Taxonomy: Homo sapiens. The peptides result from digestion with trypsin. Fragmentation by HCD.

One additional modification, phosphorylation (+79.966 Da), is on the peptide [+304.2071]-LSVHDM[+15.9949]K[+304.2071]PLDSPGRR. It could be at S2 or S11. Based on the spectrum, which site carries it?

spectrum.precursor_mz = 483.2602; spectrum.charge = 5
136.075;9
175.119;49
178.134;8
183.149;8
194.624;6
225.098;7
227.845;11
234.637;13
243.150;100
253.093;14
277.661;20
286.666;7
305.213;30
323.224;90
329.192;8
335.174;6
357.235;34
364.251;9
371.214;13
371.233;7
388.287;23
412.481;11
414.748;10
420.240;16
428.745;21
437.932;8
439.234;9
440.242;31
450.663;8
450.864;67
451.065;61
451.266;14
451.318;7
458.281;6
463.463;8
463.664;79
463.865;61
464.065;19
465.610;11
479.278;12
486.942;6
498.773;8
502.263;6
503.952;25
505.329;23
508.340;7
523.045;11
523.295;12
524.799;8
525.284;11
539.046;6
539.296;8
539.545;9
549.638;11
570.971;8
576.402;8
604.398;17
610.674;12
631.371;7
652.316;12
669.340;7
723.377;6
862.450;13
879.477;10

The position is S11, as in [+304.2071]-LSVHDM[+15.9949]K[+304.2071]PLDS[+79.9663]PGRR. A fit to b5++ at 428.745, b2 at 505.329 and b3 at 604.398 is obtained with S11 and not with S2.

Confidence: 99%
Peaks accounted for:
- 175.119: y1
- 194.624: y3++
- 243.150: y4++
- 505.329: b2
- 604.398: b3
- 371.233: b4++
- 428.745: b5++
- 502.263: b6++
- 479.278: b7+++
- 371.214: y3-NH3
- 234.637: y4-NH3++
- 277.661: y5-H3PO4++
- 669.340: y6-H3PO4
- 335.174: y6-H3PO4++
- 879.477: y8-H3PO4
- 440.242: y8-H3PO4++
- 576.402: a3
- 463.664: p-H3PO4^5
- 305.213: tag ion
- 463.865: p-H3PO4^5 13C
- 464.065: p-H3PO4^5 13C2